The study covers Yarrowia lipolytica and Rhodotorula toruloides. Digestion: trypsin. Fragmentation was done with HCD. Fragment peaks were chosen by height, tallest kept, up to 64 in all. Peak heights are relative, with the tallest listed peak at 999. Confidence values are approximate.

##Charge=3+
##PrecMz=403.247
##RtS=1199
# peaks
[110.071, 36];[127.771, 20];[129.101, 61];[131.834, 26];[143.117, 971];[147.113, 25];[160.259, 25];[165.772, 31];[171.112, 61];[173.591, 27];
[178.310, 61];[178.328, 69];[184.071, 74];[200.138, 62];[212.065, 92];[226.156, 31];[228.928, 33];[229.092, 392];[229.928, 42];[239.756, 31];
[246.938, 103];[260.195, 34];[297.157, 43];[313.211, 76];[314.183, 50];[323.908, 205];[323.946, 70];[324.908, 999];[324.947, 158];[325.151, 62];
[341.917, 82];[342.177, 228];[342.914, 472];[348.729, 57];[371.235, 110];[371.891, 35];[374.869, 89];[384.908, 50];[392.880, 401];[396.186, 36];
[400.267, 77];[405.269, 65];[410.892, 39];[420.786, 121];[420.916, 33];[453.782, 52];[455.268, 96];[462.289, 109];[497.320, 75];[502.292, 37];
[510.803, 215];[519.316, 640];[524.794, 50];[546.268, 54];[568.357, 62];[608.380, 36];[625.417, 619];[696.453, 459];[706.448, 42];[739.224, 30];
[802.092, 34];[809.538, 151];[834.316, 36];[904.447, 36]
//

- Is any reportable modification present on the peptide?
  No, none to report.

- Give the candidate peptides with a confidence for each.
  1) GINNIAPKPRK (confidence 0.99)

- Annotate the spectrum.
  y1 147.113; y3 400.267; y5 625.417; y5++ 313.211; y6 696.453; y6++ 348.729; y7 809.538; y7++ 405.269; y8++ 462.289; y9++ 519.316; b2 171.112; y1-H2O 129.101; y5-NH3 608.380; y8-NH3++ 453.782; y9-NH3++ 510.803; a2 143.117; internal-PK 226.156; internal-NN 229.092; internal-INN 342.177

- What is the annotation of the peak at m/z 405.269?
  m/z 405.269, ion y7++, the last 7 residues (IAPKPRK), charge 2+.

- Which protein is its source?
  RHTO0S09e06502g1_1 (RHTO0S_09e06502g, A0A061BCB1, Rhodotorula toruloides), residues 91 to 101; the same sequence is also encoded elsewhere (other genes: 2).